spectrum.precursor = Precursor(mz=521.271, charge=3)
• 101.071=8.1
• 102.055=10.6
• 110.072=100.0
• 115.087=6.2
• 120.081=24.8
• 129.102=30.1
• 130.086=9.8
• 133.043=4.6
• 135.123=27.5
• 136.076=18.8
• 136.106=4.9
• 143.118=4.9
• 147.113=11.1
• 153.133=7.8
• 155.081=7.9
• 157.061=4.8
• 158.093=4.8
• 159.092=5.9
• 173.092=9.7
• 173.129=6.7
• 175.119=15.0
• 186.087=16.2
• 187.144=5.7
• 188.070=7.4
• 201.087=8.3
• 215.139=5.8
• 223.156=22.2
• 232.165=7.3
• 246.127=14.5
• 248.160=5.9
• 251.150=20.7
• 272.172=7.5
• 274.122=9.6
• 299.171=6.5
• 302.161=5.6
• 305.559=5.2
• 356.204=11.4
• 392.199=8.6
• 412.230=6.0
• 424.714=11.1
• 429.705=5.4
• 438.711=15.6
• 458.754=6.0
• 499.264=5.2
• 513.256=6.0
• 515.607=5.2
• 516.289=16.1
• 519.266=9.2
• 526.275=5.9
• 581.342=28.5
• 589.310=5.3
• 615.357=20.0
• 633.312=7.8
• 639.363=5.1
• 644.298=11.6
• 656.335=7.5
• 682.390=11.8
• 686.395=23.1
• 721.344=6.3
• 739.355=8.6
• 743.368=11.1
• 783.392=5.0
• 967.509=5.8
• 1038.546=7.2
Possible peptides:
1) HLC[+57.0215]IAGSHAVNGVAR (prob. 0.99)
Mods: carbamidomethylation on C3 | Molecular formula: C65H108N24O19S | Monoisotopic mass: 1560.7943 Da | Intensity explained: 39% | Cleavages seen: 8 of 14 | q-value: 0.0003 | Measured neutral mass: 1560.791 Da
Assigned peaks: [(110.07, "Imm-H"), (133.04, "Imm-C(cam)"), (158.09, "y1-NH3"), (175.12, "y1"), (223.16, "a2"), (251.15, "b2"), (412.23, "y8^2"), (429.71, "b8-H2O^2"), (438.71, "b8^2"), (499.26, "y5-NH3"), (516.29, "y5"), (615.36, "y6"), (656.34, "y13^2"), (686.40, "y7"), (721.34, "b7-H2O"), (739.36, "b7"), (967.51, "y10"), (1038.55, "y11")]

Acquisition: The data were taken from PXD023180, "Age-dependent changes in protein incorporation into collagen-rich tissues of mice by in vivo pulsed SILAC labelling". Organism: Mus musculus. Sample details: treatment: pulsed SILAC heavy lysine diet. Protein cleavage by trypsin. The technique used to fragment the peptides was HCD.